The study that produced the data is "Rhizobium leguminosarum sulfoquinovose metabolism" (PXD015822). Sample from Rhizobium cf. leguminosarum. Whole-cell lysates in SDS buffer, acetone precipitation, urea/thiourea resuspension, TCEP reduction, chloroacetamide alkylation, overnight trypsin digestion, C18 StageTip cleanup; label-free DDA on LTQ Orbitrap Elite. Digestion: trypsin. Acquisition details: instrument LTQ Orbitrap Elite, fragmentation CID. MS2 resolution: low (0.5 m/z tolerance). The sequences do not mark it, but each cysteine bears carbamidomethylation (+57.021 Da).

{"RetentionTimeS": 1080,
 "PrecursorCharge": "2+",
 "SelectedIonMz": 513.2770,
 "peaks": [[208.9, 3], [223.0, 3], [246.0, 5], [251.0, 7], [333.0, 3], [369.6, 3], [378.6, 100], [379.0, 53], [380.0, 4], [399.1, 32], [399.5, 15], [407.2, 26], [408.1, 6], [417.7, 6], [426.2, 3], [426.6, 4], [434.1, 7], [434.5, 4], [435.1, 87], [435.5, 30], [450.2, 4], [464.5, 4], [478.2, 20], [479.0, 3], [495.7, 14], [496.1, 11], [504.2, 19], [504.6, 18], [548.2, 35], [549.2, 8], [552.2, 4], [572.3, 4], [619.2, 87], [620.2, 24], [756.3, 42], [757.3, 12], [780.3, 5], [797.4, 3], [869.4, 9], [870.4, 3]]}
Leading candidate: GVLHANTASR
Chance of being right: 99%
Modified residues: none
Calculated mass: 1024.5414 Da
Protein: Small ribosomal subunit protein bS20 (rpsT, B5ZYL1)
Neutral mass: 1024.539 Da
Assignments:
* 378.6 = y7^2
* 435.1 = y8^2
* 619.2 = y6
* 756.3 = y7
* 548.2 = y5
* 407.2 = b4
* 620.2 = y6+i
* 478.2 = b5
* 504.2 = parent-H2O^2
* 757.3 = y7+i
* 869.4 = y8
* 549.2 = y5+i
* 434.1 = y4
* 408.1 = b4+i
* 450.2 = a5
* 870.4 = y8+i
* 479.0 = b5+i
* 333.0 = y3